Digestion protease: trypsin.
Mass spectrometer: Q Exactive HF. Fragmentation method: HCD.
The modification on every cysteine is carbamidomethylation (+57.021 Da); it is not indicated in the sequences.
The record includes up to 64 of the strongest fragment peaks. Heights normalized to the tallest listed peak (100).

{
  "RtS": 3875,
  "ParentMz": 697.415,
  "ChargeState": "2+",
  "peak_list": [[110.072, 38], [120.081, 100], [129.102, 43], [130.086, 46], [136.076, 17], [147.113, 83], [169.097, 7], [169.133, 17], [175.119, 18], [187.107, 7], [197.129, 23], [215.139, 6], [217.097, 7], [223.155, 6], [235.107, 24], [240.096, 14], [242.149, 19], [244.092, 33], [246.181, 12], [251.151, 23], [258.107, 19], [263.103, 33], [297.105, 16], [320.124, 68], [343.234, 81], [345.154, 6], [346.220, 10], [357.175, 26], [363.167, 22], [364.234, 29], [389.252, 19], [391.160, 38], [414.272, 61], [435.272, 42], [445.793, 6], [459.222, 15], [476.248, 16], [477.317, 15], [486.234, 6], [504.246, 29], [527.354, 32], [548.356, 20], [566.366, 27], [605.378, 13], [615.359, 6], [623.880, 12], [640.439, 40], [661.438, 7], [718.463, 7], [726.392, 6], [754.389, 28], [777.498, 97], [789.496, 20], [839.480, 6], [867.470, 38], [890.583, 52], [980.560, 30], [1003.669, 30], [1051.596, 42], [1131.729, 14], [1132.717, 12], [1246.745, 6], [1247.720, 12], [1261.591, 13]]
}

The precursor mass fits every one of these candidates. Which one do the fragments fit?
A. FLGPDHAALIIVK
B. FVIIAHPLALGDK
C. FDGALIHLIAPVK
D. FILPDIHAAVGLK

C, peptide FDGALIHLIAPVK. For the b and y ions, the match counts are 5 for A, 4 for B, 24 for C and 4 for D.

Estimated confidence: almost certain
Assignments: 147.113 y1; 246.181 y2; 343.234 y3; 414.272 y4; 527.354 y5; 640.439 y6; 777.498 y7; 389.252 y7 2+; 890.583 y8; 445.793 y8 2+; 1003.669 y9; 1131.729 y11; 566.366 y11 2+; 1246.745 y12; 623.880 y12 2+; 263.103 b2; 320.124 b3; 391.160 b4; 504.246 b5; 754.389 b7; 867.470 b8; 980.560 b9; 1051.596 b10; 1247.720 b12; 129.102 y1-H2O; 130.086 y1-NH3; 486.234 b5-H2O; 615.359 b12-H2O 2+; 235.107 a2; 363.167 a4; 476.248 a5; 726.392 a7; 839.480 a8; 169.097 int AP; 169.133 int PV-CO; 197.129 int PV; 223.155 int IH-CO; 242.149 int GAL; 244.092 int DGA; 251.151 int IH; 357.175 int DGAL; 364.234 int LIH; 435.272 int ALIH; 477.317 int LIHL; 110.072 imm H; 120.081 imm F